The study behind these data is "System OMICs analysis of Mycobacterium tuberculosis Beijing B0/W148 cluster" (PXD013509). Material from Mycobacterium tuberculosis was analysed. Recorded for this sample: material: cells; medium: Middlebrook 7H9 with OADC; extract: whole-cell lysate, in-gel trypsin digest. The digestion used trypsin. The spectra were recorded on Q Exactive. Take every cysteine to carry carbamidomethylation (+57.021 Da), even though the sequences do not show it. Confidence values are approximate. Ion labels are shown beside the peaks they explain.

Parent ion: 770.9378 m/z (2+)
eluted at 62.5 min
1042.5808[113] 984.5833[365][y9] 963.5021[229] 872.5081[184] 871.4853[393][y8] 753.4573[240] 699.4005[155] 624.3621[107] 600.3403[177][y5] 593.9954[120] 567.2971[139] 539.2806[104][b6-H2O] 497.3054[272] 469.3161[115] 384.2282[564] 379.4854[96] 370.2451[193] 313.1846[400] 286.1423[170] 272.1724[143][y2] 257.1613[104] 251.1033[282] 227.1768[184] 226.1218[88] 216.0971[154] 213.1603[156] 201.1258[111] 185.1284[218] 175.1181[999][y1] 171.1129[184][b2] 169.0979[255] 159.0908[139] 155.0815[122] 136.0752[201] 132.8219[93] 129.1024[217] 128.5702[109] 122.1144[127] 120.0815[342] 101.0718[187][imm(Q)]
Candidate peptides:
* LGTDGLLTAVSQLPR (confidence 90%)
PTMs: none
Error: -0.7 ppm
Cleavages seen: 6 of 14
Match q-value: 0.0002
From protein: NAD-specific glutamate dehydrogenase (gdh, O53203)
Protein positions: 1517-1531
Neutral mass: 1539.861 Da
Order taken from the database: L1-G2, T3-L6, T8-V10, S11-L13